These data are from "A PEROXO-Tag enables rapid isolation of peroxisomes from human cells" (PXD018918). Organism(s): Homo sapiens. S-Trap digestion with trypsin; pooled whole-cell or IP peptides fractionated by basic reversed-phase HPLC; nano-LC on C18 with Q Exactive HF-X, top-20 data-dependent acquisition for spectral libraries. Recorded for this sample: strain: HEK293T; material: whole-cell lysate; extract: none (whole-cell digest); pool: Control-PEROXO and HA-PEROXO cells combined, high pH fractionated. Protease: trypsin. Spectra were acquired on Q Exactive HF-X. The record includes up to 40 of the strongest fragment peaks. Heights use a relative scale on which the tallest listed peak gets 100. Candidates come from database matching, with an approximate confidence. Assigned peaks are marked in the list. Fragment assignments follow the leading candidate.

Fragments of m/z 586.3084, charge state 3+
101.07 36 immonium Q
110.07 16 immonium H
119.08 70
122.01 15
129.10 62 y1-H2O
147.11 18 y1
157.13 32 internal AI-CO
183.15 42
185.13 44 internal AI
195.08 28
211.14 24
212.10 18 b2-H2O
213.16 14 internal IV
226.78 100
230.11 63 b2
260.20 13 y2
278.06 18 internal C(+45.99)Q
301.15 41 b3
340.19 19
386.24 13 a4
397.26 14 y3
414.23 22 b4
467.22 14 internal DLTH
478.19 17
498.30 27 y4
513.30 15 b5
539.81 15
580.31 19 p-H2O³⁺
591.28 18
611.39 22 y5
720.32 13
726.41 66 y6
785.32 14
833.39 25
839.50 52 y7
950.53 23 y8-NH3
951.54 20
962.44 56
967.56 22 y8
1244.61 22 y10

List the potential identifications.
{"TQAIVC(+45.99)QQLDLTHLK": 0.99}